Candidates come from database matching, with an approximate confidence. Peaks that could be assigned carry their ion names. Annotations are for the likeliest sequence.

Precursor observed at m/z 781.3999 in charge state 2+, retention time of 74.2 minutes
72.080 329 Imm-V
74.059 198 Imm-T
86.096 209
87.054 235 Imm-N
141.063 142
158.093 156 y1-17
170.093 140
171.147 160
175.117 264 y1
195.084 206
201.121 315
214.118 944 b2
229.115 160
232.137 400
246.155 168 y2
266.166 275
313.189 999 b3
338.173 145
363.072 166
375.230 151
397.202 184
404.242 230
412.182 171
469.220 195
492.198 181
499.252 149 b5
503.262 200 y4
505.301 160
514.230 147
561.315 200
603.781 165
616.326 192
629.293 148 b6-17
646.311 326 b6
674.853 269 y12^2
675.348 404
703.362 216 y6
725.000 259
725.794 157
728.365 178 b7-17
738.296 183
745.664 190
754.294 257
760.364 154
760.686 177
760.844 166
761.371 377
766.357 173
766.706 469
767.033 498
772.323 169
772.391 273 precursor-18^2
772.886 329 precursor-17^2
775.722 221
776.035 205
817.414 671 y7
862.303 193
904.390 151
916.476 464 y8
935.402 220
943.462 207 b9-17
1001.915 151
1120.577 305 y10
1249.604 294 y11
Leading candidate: VNVEGFVNTVEQAR, confident
Formula: C67H108N20O23
Monoisotopic mass: 1560.7896 Da
Mass error: -2.8 ppm
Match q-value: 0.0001
Protein: NAD-dependent epimerase/dehydratase family protein (galE, I3R531)
Residues: 89-102

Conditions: Derived from Haloferax mediterranei ATCC 33500. Conditions of this sample: strain: R-4 (ATCC 33500); material: membrane fraction (detergent micelles); genotype: wild type; treatment: anaerobic with 50 mM nitrate (denitrifying); time: 6 days anaerobic incubation; medium: 20% salt water with 0.5% yeast extract; extract: Triton X-100 solubilised membrane proteins; method: reversed-phase peptide LC, positive ESI QTOF, Auto MS/MS. enzyme=trypsin. The fragmentation method was CID.